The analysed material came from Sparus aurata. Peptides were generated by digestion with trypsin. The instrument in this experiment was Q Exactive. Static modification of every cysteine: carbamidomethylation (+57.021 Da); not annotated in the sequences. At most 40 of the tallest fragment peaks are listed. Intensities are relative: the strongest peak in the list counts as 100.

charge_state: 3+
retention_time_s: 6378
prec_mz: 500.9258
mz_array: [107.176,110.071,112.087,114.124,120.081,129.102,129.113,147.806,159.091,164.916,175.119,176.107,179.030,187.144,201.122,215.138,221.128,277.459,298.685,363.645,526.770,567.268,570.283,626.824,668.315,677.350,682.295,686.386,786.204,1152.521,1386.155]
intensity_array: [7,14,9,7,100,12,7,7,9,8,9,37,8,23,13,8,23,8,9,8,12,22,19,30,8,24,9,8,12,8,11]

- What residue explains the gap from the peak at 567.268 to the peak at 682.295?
  With a residue mass of 115.027, aspartate (D) matches the gap of 115.027.

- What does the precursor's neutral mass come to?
  From (m/z − 1.00728) × 3 we get 1499.756 Da.

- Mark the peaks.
  175.119 [y1], 567.268 [y5], 682.295 [y6], 526.770 [y9++], 570.283 [y10++], 626.824 [y11++], 677.350 [y12++], 221.128 [a2], 187.144 [internal-TL-CO], 201.122 [internal-LS], 215.138 [internal-TL], 112.087 [R-NH3 immonium], 120.081 [F immonium], 129.113 [R immonium]

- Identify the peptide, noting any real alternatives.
  FTLSTLRDFGMGR [0.99]

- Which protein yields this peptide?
  Cytochrome P450 2F3-like (LOC115594938, A0A671WVC7), residues 158 to 170 (not unique: other genes encoding it, 1).